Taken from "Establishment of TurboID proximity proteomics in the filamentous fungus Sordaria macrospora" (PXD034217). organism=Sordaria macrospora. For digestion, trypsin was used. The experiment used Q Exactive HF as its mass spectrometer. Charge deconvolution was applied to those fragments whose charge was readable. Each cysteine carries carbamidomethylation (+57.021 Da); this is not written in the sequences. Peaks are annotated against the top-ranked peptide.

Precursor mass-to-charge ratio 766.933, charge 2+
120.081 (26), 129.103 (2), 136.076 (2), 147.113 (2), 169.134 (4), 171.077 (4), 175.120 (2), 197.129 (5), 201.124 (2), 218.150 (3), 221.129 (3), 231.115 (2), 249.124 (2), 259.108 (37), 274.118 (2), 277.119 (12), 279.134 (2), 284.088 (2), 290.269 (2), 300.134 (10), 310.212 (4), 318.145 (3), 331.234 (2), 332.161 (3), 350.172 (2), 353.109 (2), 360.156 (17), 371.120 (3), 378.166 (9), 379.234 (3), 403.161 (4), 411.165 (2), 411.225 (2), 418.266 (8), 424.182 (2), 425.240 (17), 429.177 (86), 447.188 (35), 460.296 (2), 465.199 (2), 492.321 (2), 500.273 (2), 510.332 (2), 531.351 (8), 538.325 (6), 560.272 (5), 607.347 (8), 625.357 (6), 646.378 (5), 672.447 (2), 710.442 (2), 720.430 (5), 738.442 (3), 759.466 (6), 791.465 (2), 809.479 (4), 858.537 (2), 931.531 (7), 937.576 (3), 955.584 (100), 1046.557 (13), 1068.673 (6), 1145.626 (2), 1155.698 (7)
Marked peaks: 147.113 (y1) | 218.150 (y2) | 331.234 (y3) | 418.266 (y4) | 531.351 (y5) | 646.378 (y6) | 759.466 (y7) | 858.537 (y8) | 955.584 (y9) | 1068.673 (y10) | 1155.698 (y11) | 277.119 (b2) | 378.166 (b3) | 465.199 (b4) | 129.103 (y1-H2O) | 201.124 (y2-NH3) | 937.576 (y9-H2O) | 259.108 (b2-H2O) | 360.156 (b3-H2O) | 447.188 (b4-H2O) | 560.272 (b5-H2O) | 249.124 (a2) | 350.172 (a3) | 169.134 (internal-PV-CO) | 197.129 (internal-PV) | 310.212 (internal-IPV) | 425.240 (internal-PVLD) | 538.325 (internal-PVLDL) | 625.357 (internal-PVLDLS) | 120.081 (immonium F)
Call: [Acetyl]-SFTSIPVLDLSLAK
Confidence in the match: secure
PTMs: acetylation on the N-terminus
Calculated mass: 1531.8498 Da
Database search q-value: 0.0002
Protein's organism: Sordaria macrospora
Measured neutral mass: 1531.851 Da